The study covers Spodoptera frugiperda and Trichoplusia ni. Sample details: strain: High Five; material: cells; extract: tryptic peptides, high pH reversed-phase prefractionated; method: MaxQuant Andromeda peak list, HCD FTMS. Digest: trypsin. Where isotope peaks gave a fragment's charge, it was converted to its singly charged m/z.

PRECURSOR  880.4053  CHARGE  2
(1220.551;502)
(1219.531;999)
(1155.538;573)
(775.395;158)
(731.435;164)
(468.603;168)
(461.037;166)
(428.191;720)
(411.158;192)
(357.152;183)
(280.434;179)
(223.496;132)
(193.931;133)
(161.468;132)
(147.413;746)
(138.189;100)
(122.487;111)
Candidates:
* NNQALPSGGM(ox)GPGSGSQGK (60%)
Observed mass: 1758.796 Da
Peak labels: 1219.531 is y14+ | 428.191 is b4+ | 1155.538 is y14-CH4SO+ | 411.158 is b4-NH3+ | 357.152 is b3+